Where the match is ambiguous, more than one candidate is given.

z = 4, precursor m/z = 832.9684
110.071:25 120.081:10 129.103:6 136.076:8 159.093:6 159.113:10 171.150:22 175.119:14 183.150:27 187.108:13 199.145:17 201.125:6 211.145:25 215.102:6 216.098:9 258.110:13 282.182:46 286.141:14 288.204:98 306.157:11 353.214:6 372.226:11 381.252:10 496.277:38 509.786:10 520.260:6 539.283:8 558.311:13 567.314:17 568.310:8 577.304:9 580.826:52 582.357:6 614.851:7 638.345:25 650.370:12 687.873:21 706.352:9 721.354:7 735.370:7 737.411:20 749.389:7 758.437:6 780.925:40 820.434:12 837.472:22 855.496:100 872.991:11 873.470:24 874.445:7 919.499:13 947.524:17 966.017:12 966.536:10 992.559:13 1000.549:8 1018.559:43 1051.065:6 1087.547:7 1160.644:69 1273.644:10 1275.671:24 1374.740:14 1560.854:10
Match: VVSQYSGLLAPLAVDAALSVVDPAHPELLDLR - 0.90
Elemental formula: C151H246N38O46
Theoretical neutral mass: 3327.8078 Da
Precursor mass error: +11.0 ppm
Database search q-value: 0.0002
Residues whose order the peaks leave open: S3-Y5, S6-G7, P11-L12, A13-V14, D15-A16, P23-A24, E27-D30
Fragment matches: 855.496 y7; 288.204 y2; 1160.644 y10; 580.826 y10++; 282.182 LAP internal; 1018.559 b10; 780.925 y14++; 496.277 PLAVD internal; 183.150 PL-CO internal; 638.345 y11++; 110.071 imm(H); 211.145 PL internal; 1275.671 y11; 837.472 y15++; 171.150 a2; 687.873 y12++; 737.411 y13++; 199.145 b2; 567.314 PLAVDA internal; 947.524 b9; 286.141 AVD internal; 1374.740 y12; 175.119 y1; 258.110 DAA internal; 992.559 y8; 187.108 VS internal; 966.017 y18++; 306.157 PAH internal; 872.991 y16++; 1560.854 y14; 381.252 PLAV internal; 159.113 VS-CO internal; 216.098 SQ internal; 577.304 b5; 1000.549 b10-H2O; 136.076 imm(Y); 721.354 b7; 215.102 VD internal; 1051.065 y20++; 758.437 y6; 201.125 LS internal

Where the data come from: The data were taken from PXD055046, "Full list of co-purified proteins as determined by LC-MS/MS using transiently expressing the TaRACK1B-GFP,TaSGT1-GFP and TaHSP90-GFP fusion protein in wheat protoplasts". This sample is of Triticum aestivum origin. Recorded for this sample: material: protoplasts; genotype: transient expression of TaSGT1-GFP; treatment: bait TaSGT1-GFP; time: 16 h after transfection; extract: immunoprecipitation eluate. The sample was digested using trypsin. Fragmentation type: HCD.